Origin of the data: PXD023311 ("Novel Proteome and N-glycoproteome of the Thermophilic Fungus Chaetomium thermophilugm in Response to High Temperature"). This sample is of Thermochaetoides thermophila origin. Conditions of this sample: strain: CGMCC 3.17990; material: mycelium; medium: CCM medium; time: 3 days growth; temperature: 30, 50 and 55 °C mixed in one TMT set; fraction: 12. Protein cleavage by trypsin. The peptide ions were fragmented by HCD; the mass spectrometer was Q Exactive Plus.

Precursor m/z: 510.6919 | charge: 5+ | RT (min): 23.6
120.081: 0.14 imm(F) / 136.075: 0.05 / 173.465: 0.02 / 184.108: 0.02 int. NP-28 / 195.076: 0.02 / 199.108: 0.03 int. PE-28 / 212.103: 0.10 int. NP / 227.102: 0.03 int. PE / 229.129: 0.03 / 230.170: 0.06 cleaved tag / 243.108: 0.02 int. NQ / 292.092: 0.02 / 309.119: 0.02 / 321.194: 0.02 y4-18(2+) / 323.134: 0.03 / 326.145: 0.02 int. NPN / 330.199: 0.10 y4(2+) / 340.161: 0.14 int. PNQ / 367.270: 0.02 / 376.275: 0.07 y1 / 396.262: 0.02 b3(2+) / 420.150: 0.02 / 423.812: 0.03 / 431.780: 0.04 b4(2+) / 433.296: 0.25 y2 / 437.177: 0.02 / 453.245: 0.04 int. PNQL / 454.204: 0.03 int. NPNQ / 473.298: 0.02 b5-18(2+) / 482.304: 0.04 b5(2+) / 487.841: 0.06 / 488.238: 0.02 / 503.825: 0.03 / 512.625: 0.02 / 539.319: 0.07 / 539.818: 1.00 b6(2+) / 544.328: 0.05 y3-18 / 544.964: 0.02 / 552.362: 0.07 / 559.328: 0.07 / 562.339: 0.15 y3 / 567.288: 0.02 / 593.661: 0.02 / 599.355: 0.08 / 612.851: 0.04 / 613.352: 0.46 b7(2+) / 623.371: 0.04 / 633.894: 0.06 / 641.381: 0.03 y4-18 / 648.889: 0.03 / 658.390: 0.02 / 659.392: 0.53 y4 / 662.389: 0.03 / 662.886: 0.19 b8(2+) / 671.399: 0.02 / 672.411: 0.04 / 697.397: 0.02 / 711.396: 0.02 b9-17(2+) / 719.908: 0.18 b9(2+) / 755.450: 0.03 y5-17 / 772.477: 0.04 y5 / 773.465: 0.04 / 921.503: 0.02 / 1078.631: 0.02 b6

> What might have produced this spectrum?
  [+229.1629]-K[+229.1629]FGATDFVNPNQLPEGK[+229.1629], probability 0.99

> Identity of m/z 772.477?
Ion y5 is the peak at m/z 772.477: the last 5 residues (LPEGK), charge 1+.